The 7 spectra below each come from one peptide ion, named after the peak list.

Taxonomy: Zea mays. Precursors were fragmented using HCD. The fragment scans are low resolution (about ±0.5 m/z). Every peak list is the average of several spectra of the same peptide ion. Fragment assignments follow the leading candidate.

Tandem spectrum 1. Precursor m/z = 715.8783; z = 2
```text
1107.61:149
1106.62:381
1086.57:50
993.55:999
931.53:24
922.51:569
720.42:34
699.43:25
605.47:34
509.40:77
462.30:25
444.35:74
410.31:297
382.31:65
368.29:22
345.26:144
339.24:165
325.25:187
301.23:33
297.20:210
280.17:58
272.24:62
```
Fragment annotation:
m/z 345.26: y3
m/z 444.35: y4
m/z 922.51: y8
m/z 993.55: y9
m/z 1106.62: y10
m/z 325.25: b4
m/z 509.40: b6
m/z 1086.57: b11
m/z 297.20: a4
m/z 410.31: a5
m/z 1107.61: y10 isotope
Candidate sequences: {"VGPALAC(+57.02)GC(+57.02)TVVVK": "90%"}
Elemental formula: C61H107N17O18S2
Calculated monoisotopic mass: 1429.7421 Da

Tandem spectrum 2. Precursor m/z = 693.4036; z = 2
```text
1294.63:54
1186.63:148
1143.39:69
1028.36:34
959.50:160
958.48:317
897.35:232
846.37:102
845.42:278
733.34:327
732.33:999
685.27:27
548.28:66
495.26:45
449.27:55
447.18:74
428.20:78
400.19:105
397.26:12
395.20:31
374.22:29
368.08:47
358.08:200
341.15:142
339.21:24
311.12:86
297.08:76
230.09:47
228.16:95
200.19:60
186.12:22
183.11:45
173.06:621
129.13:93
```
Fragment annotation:
m/z 447.18: y4
m/z 548.28: y5
m/z 732.33: y7
m/z 845.42: y8
m/z 958.48: y9
m/z 428.20: b5
m/z 129.13: y1-H2O
m/z 183.11: b2-H2O
m/z 297.08: b4-H2O
m/z 173.06: a2
m/z 400.19: a5
m/z 733.34: y7 isotope
m/z 846.37: y8 isotope
m/z 959.50: y9 isotope
Candidate sequences: {"TVGGILLPSTAQTK": "90%"}
Elemental formula: C61H108N16O20
Calculated monoisotopic mass: 1384.7926 Da

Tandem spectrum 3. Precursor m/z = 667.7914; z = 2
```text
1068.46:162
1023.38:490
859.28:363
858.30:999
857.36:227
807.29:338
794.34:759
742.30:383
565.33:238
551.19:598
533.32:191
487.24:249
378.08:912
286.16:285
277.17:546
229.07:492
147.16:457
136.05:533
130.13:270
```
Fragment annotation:
m/z 147.16: y1
m/z 551.19: y4
m/z 858.30: y6
m/z 378.08: b3
m/z 130.13: y1-NH3
m/z 533.32: y4-H2O
m/z 1068.46: y8-H2O
m/z 1023.38: b8-H2O
m/z 859.28: y6 isotope
Candidate sequences: {"TFEVC(+57.02)FEQM(+15.99)K": "90%"}
Elemental formula: C58H87N13O19S2
Calculated monoisotopic mass: 1333.5683 Da

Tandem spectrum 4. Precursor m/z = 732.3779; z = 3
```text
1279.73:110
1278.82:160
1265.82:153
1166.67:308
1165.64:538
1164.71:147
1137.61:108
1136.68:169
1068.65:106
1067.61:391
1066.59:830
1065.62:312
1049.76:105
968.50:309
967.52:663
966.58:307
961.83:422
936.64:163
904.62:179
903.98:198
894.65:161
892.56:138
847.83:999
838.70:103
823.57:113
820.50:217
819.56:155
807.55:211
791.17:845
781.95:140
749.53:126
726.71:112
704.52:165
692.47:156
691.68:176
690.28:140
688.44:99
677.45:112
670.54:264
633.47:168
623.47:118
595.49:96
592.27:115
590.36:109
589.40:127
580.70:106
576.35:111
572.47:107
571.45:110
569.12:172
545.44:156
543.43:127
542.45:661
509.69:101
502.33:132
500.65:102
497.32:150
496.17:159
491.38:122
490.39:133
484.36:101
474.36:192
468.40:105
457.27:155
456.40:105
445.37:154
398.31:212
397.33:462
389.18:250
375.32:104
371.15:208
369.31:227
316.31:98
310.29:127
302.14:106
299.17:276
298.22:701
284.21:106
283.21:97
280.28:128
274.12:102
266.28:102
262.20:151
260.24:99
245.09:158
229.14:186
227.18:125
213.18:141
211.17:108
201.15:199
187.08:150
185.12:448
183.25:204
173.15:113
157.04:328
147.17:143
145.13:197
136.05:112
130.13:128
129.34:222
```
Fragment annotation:
m/z 147.17: y1
m/z 260.24: y2
m/z 445.37: y4
m/z 542.45: y5
m/z 670.54: y6
m/z 807.55: y7
m/z 936.64: y8
m/z 1049.76: y9
m/z 1136.68: y10
m/z 569.12: y10²⁺
m/z 1265.82: y11
m/z 633.47: y11²⁺
m/z 690.28: y12²⁺
m/z 791.17: y14²⁺
m/z 847.83: y15²⁺
m/z 903.98: y16²⁺
m/z 961.83: y17²⁺
m/z 145.13: b2
m/z 274.12: b3
m/z 389.18: b4
m/z 502.33: b5
m/z 726.71: precursor-H2O³⁺
m/z 543.43: y5 isotope
m/z 1137.61: y10 isotope
Candidate sequences: {"SGEDLLDSIESLEHKPGQLK": "99%"}
Elemental formula: C94H155N25O35
Calculated monoisotopic mass: 2194.1117 Da

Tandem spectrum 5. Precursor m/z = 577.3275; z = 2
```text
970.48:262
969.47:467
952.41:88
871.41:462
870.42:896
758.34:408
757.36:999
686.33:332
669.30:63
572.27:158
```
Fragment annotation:
m/z 572.27: y4
m/z 686.33: y5
m/z 757.36: y6
m/z 870.42: y7
m/z 969.47: y8
m/z 669.30: y5-NH3
m/z 952.41: y8-NH3
m/z 758.34: y6 isotope
m/z 871.41: y7 isotope
m/z 970.48: y8 isotope
Candidate sequences: {"SPVIANHLFR": "99%"}
Elemental formula: C53H84N16O13
Calculated monoisotopic mass: 1152.6404 Da

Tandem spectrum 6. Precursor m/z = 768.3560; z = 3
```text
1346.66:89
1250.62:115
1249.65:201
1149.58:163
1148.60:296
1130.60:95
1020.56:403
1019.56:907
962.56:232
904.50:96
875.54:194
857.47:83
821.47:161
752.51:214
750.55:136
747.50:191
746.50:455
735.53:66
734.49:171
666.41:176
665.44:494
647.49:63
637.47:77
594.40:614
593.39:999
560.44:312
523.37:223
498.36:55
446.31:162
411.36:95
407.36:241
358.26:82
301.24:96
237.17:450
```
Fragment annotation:
m/z 446.31: y3
m/z 560.44: y4
m/z 746.50: y6
m/z 875.54: y7
m/z 962.56: y8
m/z 1019.56: y9
m/z 1148.60: y10
m/z 1249.65: y11
m/z 237.17: b2
m/z 523.37: b6
m/z 665.44: b8
m/z 752.51: b9
m/z 857.47: y7-H2O
m/z 1130.60: y10-H2O
m/z 1346.66: y12-NH3
m/z 647.49: b8-H2O
m/z 734.49: b9-H2O
m/z 821.47: b10-H2O
m/z 637.47: a8
m/z 666.41: b8 isotope
m/z 735.53: b9-H2O isotope
m/z 747.50: y6 isotope
m/z 1020.56: y9 isotope
m/z 1149.58: y10 isotope
m/z 1250.62: y11 isotope
Candidate sequences: {"VHASGAAASSTNTEGSEGENWLK": "98%"}
Elemental formula: C95H147N29O38
Calculated monoisotopic mass: 2302.0462 Da

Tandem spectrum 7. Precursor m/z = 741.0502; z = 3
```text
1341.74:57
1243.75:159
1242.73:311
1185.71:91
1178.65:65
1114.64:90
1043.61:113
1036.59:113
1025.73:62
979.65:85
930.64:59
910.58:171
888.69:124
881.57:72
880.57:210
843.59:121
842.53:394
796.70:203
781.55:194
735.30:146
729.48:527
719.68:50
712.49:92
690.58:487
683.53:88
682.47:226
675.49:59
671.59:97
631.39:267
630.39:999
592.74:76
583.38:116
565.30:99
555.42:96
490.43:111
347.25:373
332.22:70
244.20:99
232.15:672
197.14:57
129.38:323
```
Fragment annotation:
m/z 347.25: y3
m/z 630.39: y6
m/z 729.48: y7
m/z 842.53: y8
m/z 979.65: y9
m/z 490.43: y9²⁺
m/z 1036.59: y10
m/z 1178.65: y12
m/z 1341.74: y13
m/z 671.59: y13²⁺
m/z 888.69: y17²⁺
m/z 592.74: y17³⁺
m/z 583.38: b6
m/z 682.47: b7
m/z 781.55: b8
m/z 1043.61: b10
m/z 1114.64: b11
m/z 1185.71: b12
m/z 1242.73: b13
m/z 690.58: b14²⁺
m/z 796.70: b16²⁺
m/z 565.30: b6-H2O
m/z 1025.73: b10-H2O
m/z 555.42: a6
m/z 232.15: b3 or y2
m/z 880.57: b9 or b18²⁺
m/z 735.30: precursor-H2O³⁺
m/z 631.39: y6 isotope
m/z 683.53: b7 isotope
m/z 843.59: y8 isotope
m/z 1243.75: b13 isotope
Candidate sequences: {"SGSLTHVVVYAAGHLVPADN(+0.98)GR": "99%"}
Elemental formula: C97H153N29O31
Calculated monoisotopic mass: 2220.1287 Da